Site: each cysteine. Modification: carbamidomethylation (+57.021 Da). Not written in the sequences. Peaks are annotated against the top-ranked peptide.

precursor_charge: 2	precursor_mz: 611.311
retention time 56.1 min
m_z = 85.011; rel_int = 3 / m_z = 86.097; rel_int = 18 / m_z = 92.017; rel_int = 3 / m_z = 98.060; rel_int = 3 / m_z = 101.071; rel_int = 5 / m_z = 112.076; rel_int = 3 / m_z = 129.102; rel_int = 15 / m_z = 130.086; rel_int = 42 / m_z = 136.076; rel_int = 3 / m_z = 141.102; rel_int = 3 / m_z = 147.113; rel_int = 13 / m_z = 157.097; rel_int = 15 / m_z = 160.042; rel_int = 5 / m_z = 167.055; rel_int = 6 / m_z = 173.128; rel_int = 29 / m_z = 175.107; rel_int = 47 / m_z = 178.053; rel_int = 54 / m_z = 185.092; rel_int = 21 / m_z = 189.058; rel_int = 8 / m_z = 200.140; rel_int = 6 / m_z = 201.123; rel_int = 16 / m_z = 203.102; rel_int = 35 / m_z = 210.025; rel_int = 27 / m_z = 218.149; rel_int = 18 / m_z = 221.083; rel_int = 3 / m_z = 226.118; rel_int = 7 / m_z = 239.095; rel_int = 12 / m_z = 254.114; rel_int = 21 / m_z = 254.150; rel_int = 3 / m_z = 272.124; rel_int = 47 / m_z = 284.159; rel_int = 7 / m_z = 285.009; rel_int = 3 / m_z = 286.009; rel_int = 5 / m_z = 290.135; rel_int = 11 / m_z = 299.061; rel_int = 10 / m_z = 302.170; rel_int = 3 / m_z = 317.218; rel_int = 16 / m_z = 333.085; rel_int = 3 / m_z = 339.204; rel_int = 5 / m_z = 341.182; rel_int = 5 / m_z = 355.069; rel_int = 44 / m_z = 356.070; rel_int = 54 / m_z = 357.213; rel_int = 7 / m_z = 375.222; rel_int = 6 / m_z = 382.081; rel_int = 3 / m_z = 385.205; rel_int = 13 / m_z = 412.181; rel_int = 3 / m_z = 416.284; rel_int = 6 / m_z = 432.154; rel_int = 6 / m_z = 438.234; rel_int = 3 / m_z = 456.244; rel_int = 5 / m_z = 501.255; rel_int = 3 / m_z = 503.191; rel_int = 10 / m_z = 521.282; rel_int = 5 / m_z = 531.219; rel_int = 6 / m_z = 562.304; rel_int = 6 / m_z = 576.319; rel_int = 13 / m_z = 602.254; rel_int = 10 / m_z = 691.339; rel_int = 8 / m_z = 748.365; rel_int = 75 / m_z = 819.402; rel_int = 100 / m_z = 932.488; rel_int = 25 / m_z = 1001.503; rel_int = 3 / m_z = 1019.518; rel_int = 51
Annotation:
mz,ion
86.097,immonium L/I
129.102,y1-H2O
130.086,y1-NH3
147.113,y1
175.107,a2
185.092,b2-H2O
200.140,y2-H2O
201.123,y2-NH3
203.102,b2
218.149,y2
272.124,b3-H2O
284.159,int. TSL-H2O
290.135,b3
302.170,int. TSL
317.218,y3
333.085,int. GDC
385.205,b4-H2O
416.284,y4
432.154,int. GDCV
456.244,b5-H2O
501.255,y10-H2O^2+
576.319,y5
691.339,y6
748.365,y7
819.402,y8
932.488,y9
1001.503,y10-H2O
1019.518,y10
ID: TTSLAGDCVVAK
Posterior probability: 0.99
Intensity explained: 61%
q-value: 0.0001

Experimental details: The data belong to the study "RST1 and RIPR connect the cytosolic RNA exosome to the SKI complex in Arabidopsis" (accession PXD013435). The material is from Arabidopsis thaliana. Sample details: strain: Col-0; material: flower buds. Digested with trypsin. Source instrument: Q Exactive.